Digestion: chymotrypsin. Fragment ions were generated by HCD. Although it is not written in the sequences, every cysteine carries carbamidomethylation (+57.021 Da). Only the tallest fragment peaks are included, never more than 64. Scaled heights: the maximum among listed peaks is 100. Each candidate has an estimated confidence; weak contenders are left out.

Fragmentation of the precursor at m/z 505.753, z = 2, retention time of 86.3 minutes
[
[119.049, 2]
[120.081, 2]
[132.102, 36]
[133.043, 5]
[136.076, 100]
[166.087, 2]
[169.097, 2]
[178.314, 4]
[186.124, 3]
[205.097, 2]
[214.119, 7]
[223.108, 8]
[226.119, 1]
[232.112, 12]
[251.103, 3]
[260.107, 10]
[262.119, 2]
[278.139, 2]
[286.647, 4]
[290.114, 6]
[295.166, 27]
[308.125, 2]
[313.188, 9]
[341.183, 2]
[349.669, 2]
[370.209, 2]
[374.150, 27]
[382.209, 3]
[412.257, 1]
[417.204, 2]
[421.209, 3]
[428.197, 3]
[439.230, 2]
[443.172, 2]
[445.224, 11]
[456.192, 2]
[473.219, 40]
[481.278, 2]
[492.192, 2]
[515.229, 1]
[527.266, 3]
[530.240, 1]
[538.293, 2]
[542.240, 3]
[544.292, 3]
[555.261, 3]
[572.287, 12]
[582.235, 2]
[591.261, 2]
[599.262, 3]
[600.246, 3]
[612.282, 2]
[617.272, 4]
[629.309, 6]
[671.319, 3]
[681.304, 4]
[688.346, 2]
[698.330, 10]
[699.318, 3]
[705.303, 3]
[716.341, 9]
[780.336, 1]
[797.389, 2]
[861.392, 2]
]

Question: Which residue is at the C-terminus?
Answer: The residue is leucine or isoleucine (L/I).

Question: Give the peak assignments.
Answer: 136.076 imm(Y), 473.219 b(4), 132.102 y(1), 374.150 b(3), 295.166 y(2), 572.287 b(5), 232.112 a(2), 445.224 a(4), 260.107 b(2), 698.330 b(7)-H2O, 716.341 b(7), 313.188 int VNV, 223.108 int SY-CO, 214.119 int VN, 629.309 b(6), 290.114 int GSY-H2O, 133.043 a(1), 251.103 int SY, 699.318 b(7)-NH3, 421.209 y(4)-H2O, 544.292 a(5), 186.124 int VN-CO, 555.261 b(5)-NH3, 456.192 b(4)-NH3, 612.282 b(6)-NH3, 308.125 int GSY, 370.209 int NVVG, 688.346 a(7), 861.392 b(8)-H2O, 538.293 y(5), 412.257 int VNVV

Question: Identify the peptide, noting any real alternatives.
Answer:
#1 CVNVVGSYL	very strong, 99%

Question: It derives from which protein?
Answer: Uromodulin (UMOD, P07911), residues 126 to 134.

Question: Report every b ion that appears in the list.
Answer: b2, b3, b4, b5, b6 and b7.

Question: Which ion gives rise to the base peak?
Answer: m/z 136.076 is imm(Y): the immonium ion of tyrosine.